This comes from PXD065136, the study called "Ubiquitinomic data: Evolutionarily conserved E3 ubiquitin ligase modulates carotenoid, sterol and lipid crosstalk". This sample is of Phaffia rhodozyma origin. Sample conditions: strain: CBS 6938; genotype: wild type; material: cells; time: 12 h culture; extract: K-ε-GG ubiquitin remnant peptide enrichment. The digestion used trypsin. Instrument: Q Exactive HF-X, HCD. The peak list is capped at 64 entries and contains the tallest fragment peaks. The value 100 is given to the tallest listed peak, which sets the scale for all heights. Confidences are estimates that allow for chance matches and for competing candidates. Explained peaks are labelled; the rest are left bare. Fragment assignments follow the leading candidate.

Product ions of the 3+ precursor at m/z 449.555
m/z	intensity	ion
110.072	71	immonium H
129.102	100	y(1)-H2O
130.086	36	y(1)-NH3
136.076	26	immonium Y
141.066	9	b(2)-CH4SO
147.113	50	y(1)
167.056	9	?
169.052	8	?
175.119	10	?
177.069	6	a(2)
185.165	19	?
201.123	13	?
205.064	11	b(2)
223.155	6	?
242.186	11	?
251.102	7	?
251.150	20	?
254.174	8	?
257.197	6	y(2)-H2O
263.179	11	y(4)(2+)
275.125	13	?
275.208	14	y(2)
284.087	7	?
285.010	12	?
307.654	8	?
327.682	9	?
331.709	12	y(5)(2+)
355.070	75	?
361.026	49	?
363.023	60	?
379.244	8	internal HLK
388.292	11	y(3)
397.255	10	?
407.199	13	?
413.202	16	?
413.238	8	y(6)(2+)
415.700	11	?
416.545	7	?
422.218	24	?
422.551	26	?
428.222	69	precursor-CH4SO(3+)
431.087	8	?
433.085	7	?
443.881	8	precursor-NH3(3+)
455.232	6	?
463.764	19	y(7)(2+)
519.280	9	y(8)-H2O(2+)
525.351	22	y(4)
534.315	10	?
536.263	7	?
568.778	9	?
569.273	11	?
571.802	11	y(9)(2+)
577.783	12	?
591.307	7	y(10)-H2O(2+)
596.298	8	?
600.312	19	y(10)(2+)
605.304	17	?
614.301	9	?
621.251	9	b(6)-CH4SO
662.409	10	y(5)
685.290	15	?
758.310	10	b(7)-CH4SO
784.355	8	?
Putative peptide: M(ox)GSETYHHLKK
Confidence in the match: 0.99
Formula: C58H91N17O18S; Theoretical neutral mass: 1345.6449 Da; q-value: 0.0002; Residues the ladder does not order: S3-E4